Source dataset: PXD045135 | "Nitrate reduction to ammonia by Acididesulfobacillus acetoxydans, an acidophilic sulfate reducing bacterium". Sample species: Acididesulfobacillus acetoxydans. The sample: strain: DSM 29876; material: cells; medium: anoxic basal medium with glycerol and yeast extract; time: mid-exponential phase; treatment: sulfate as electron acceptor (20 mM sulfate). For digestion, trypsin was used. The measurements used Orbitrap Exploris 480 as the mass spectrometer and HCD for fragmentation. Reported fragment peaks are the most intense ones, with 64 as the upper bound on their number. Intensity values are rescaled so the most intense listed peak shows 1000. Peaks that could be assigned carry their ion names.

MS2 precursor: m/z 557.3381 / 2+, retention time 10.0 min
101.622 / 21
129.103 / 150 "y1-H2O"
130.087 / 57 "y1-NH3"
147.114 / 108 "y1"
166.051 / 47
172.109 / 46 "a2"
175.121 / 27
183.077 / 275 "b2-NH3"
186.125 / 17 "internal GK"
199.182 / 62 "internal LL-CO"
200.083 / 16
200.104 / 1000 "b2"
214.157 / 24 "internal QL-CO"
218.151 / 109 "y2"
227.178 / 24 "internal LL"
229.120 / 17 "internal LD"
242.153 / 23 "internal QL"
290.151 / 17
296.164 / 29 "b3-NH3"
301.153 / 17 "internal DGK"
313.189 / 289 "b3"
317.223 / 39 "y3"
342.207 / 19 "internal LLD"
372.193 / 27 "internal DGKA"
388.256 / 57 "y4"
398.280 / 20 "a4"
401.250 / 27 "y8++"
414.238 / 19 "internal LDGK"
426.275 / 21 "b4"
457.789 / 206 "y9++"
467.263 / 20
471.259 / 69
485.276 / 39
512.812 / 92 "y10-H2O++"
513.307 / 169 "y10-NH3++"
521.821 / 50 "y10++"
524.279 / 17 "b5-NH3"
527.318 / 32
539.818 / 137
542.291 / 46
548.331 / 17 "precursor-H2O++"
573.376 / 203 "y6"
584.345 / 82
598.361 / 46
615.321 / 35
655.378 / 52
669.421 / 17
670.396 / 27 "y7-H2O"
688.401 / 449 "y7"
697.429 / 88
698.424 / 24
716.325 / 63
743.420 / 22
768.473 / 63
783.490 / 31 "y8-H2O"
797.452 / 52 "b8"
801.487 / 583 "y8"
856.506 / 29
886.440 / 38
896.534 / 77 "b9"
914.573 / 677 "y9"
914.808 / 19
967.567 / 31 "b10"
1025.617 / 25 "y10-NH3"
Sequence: AQLLDGKAVAK
Conf.: confident
Other contenders: n/a
Modified residues: none
Molecular formula: C49H88N14O15
Calculated mass: 1112.6554 Da
Mass error: +5.6 ppm
Share of listed intensity explained: 83%
Backbone bonds with an ion: 9 of 10
Neutral mass: 1112.662 Da
Residues whose order the peaks leave open: G6-K7